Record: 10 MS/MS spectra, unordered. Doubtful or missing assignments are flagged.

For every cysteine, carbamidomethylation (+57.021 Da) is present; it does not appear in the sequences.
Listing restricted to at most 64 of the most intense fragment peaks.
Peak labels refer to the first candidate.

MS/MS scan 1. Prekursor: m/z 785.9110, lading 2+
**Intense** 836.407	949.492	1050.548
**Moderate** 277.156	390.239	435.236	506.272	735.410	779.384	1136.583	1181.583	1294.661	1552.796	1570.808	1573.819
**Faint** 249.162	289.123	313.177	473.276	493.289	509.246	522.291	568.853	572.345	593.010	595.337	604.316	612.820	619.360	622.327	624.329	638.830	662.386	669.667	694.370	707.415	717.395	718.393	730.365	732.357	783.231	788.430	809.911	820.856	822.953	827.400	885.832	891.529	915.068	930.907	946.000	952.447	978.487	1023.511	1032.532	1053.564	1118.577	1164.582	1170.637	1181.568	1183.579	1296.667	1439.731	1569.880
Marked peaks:
836.407: y7
1050.548: y9
949.492: y8
435.236: y3
1294.661: y11
1181.583: y10
1570.808: parent
390.239: b3
735.410: b6
506.272: y4
779.384: y6
277.156: b2
1136.583: b10
622.327: b5
604.316: b5-H2O
619.360: y5
717.395: b6-H2O
249.162: a2
638.830: y11-H2O^2
707.415: a6
1032.532: y9-H2O
1118.577: b10-H2O
1439.731: y12-H2O
509.246: internal YIMT
Shortlist:
* LYIMTLGCLAPYR [0.99]
Modified residues: only the fixed ones
Matched intensity: 72%
Bond coverage: 9 of 12

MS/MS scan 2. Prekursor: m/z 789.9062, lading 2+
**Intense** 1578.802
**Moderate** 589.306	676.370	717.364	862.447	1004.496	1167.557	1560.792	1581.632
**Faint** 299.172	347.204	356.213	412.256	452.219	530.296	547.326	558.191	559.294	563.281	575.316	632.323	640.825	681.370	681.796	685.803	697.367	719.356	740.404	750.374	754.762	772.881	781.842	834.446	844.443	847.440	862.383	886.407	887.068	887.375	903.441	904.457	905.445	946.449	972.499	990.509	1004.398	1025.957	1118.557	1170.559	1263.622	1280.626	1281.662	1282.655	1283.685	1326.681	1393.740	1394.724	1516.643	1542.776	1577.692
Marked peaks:
1578.802: parent
1004.496: y9
1167.557: y10
717.364: y7
589.306: y6
862.447: b7
676.370: b6
903.441: y8
697.367: y12^2
412.256: b4
575.316: b5
844.443: b7-H2O
990.509: b8
547.326: a5
1280.626: y11
886.407: y8-NH3
299.172: b3
640.825: y11^2
1263.622: y11-NH3
1393.740: y12
1118.557: b10
347.204: y3
972.499: b8-H2O
834.446: a7
452.219: y8^2
Shortlist:
* GQIIYTWQGANATR [0.99]
Modified residues: none
Matched intensity: 77%
Bond coverage: 9 of 13

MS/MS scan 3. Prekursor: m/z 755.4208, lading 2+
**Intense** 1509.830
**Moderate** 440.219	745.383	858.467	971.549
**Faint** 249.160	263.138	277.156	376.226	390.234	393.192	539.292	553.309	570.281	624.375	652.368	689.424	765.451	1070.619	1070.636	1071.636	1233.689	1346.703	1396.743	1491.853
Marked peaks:
1509.830: parent
858.467: y8
745.383: y7
971.549: y9
440.219: b3
1233.689: y11
539.292: b4
277.156: b2
1396.743: y12
1070.619: y10
652.368: b5
624.375: a5
249.160: a2
765.451: b6
263.138: internal YV
Shortlist:
* LYYVLLSHLSSSK [0.99]
Modified residues: none
Matched intensity: 93%
Bond coverage: 6 of 12

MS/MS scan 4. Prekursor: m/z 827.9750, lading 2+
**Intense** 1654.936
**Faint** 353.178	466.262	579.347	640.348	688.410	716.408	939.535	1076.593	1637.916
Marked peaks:
1654.936: parent
1076.593: y9
939.535: y8
716.408: b6
579.347: b5
466.262: b4
353.178: b3
640.348: y5
688.410: a6
Shortlist:
* [-17.0265]-QLQLLHLSVSLQHR [0.90]
Modified residues: cyclisation to pyroglutamate on the N-terminus
Matched intensity: 98%
Bond coverage: 5 of 13

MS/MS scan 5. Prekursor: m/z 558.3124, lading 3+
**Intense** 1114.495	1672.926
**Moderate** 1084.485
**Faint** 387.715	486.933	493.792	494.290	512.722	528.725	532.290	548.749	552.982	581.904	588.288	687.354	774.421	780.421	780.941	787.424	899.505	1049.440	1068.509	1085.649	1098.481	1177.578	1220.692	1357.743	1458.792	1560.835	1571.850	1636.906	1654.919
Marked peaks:
1672.926: parent
687.354: y5
1458.792: y12
1357.743: y11
1220.692: y10
588.288: y4
486.933: y12^3
774.421: b7
780.421: y13^2
387.715: b7^2
899.505: y7
494.290: b9^2 M+1
1085.649: b10
493.792: b9^2
Shortlist:
* LTTHAIHLVVFHER [0.90]
Modified residues: none
Matched intensity: 50%
Bond coverage: 7 of 13

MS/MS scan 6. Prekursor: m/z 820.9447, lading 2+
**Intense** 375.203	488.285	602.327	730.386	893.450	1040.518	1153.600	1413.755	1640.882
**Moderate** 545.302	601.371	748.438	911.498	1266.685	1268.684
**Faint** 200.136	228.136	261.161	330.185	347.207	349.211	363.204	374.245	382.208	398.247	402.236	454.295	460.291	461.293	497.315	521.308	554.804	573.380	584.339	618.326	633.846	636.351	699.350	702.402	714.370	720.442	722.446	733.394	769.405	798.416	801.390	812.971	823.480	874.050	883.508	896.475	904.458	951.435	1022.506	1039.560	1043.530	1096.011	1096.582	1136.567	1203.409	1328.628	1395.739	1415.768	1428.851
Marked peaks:
1040.518: y8
1153.600: y9
893.450: y7
375.203: b3
488.285: b4
730.386: y6
1640.882: parent
1413.755: y11
602.327: y5
601.371: b5
1266.685: y10
748.438: b6
911.498: b7
545.302: y4
720.442: a6
1039.560: b8
374.245: internal IFI
883.508: a7
584.339: b5-NH3
261.161: internal IF
1136.567: y9-NH3
200.136: a2
347.207: a3
573.380: a5
228.136: b2
460.291: a4
633.846: y10^2
1022.506: y8-H2O
1395.739: y11-H2O
1096.582: b9
Shortlist:
* NIFIIFYQGEQLR [0.99]
Modified residues: none
Matched intensity: 86%
Bond coverage: 8 of 12

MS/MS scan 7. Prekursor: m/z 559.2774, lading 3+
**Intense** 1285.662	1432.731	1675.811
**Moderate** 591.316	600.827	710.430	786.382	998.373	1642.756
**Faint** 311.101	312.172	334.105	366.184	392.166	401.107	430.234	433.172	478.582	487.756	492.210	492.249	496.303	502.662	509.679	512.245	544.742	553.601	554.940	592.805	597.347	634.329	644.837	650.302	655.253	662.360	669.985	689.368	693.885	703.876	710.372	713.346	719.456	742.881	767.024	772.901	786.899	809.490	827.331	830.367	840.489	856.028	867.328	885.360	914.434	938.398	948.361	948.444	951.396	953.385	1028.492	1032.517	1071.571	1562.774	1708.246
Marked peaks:
1432.731: y12
1675.811: parent
1285.662: y11
710.430: y6
591.316: y10-NH3^2
553.601: parent-NH3^3
597.347: y5
809.490: y7
867.328: b7
634.329: y11-H2O^2
366.184: y3-NH3
496.303: y4
492.210: internal EFSQ
312.172: y2
Shortlist:
* NEFSQCTVITIAHR [0.99]
Modified residues: only the fixed ones
Matched intensity: 55%
Bond coverage: 7 of 13

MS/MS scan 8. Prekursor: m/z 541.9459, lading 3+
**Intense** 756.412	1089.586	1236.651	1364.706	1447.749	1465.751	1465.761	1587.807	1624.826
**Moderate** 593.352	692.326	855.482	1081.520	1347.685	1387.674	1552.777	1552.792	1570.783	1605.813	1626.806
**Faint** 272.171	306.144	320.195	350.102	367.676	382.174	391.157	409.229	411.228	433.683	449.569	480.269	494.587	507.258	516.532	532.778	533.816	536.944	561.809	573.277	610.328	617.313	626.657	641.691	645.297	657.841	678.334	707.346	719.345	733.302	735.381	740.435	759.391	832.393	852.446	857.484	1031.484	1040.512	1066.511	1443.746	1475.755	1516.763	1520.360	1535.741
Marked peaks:
1236.651: y10
1364.706: y11
1447.749: y12-H2O
1465.761: y12
756.412: y6
1089.586: y9
1552.792: y13
1347.685: y11-NH3
593.352: y5
855.482: y7
480.269: y4
409.229: y3
382.174: internal FSF
272.171: y2
1031.484: b9
Shortlist:
* ASTQFSFVYLAHPR [0.99]
Modified residues: none
Matched intensity: 51%
Bond coverage: 11 of 13

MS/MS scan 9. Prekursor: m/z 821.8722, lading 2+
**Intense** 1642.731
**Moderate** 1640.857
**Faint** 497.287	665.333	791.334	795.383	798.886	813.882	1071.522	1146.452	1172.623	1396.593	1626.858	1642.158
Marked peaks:
1642.731: parent
1396.593: y11
497.287: b4
1146.452: y9
Shortlist:
* VFHIGCFVCSTCR [0.60]
* something else [0.40]

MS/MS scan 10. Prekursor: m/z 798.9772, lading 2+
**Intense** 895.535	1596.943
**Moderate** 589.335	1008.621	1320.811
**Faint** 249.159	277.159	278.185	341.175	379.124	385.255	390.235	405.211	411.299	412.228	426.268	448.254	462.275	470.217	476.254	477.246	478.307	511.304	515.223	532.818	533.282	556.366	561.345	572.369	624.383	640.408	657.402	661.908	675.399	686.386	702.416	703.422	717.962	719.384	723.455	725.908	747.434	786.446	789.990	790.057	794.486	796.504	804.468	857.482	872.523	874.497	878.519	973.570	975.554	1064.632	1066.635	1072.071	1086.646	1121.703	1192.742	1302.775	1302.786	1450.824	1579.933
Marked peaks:
1596.943: parent
895.535: y8
1008.621: y9
589.335: b5
1320.811: y12
723.455: y6
624.383: y5
794.486: y7
1121.703: y10
405.211: b3
1302.786: y12-H2O
1192.742: y11
476.254: b4
412.228: y3
857.482: b8-NH3
973.570: b9
702.416: b6
661.908: b12^2
426.268: internal LQAL
511.304: y4
561.345: y10^2
878.519: y8-NH3
1086.646: b10
874.497: b8
786.446: b7-NH3
1450.824: b13
249.159: a2
448.254: a4
277.159: b2
Shortlist:
* YLQALLTAVIVHQK [0.99]
Modified residues: none
Matched intensity: 81%
Bond coverage: 12 of 13

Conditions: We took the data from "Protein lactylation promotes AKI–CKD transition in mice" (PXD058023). Species of origin: Mus musculus. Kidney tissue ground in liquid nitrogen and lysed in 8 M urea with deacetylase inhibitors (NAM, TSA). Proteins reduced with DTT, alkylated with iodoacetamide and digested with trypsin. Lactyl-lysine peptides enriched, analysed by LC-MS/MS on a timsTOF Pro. The proteins were cleaved with trypsin. Mass spectrometer used: timsTOF Pro. Processing: isotope clusters collapsed and converted to charge 1; other peaks left as measured.